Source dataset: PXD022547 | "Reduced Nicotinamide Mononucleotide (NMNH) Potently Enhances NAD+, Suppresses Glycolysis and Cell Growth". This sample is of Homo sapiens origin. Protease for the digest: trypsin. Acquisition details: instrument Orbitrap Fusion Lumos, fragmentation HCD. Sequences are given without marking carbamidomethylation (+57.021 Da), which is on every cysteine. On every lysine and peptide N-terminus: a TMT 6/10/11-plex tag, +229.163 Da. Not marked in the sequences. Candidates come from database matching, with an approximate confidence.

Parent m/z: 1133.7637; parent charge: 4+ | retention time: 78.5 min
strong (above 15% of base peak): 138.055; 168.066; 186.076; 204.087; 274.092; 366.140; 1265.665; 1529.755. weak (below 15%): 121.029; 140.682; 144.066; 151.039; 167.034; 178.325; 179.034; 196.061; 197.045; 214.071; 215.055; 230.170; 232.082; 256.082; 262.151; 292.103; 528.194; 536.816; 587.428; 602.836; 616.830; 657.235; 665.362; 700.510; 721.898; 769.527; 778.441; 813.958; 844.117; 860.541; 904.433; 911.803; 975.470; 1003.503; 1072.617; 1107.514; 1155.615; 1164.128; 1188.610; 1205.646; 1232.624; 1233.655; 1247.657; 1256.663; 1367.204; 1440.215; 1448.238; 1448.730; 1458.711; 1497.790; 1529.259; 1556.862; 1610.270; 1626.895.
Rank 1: KLCPDCPLLAPLN(HexNAc4Hex5NeuAc2)DSR (strong)
Monoisotopic mass: 4531.0267 Da
Mass error: -0.2 ppm
Bond coverage: 10 of 15
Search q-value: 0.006
Precursor neutral mass: 4531.026 Da
Order not shown by the fragments: P4-D5, P11-D14, S15-R16
Fragment assignments: ox HexNAc fragment (138.055), ox HexNAc fragment (144.066), ox HexNAc-2H2O (168.066), ox HexNAc-H2O (186.076), ox HexNAc (204.087), tag ion (230.170), y2 (262.151), ox NeuAc-H2O (274.092), ox NeuAc (292.103), ox HexHexNAc (366.140), ox Hex2HexNAc (528.194), b5++ (536.816), b1 (587.428), b6++ (616.830), ox HexHexNAcNeuAc (657.235), b7++ (665.362), b2 (700.510), b8++ (721.898), b9++ (778.441), b10++ (813.958), Y1+++ (844.117), b3 (860.541), Y2+++ (911.803), b5 (1072.617), Y0++ (1164.128), Y1++ (1265.665), Y2++ (1367.204), Y3++ (1448.238), Y3++ 13C (1448.730), Y4++ (1529.259), Y4++ 13C (1529.755), b10 (1626.895)